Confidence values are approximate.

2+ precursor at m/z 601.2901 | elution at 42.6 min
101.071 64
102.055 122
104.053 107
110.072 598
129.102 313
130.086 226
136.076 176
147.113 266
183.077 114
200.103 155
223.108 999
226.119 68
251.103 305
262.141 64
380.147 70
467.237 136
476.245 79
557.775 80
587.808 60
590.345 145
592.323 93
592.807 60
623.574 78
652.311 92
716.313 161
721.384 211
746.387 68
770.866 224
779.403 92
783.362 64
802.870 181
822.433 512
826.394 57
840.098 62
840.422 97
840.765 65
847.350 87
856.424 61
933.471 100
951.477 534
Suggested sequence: SYETMMRVGK, firm
PTMs: none | Calculated mass: 1200.5631 Da | Explained intensity: 62% | Bond coverage: 6 of 9 | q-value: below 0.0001 | From protein: Receptor expression-enhancing protein 2 (Reep2, Q8VCD6) | Protein's organism: Mus musculus | Neutral mass: 1200.566 Da | Stretches of unproven order: M6-G9
Peaks accounted for: 223.108 -> a2 | 951.477 -> y8 | 822.433 -> y7 | 129.102 -> y1-H2O | 251.103 -> b2 | 147.113 -> y1 | 130.086 -> y1-NH3 | 721.384 -> y6 | 136.076 -> imm. Y | 590.345 -> y5 | 467.237 -> y8-H2O²⁺ | 102.055 -> imm. E | 104.053 -> imm. M | 933.471 -> y8-H2O | 557.775 -> y9²⁺ | 476.245 -> y8²⁺ | 380.147 -> b3

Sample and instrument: The sample comes from Mus musculus. Experimental condition: strain: C57BL/10J; extract: SDS lysate, MED FASP LysC and trypsin digest. The digestion used trypsin. Acquisition details: instrument Q Exactive HF, fragmentation HCD.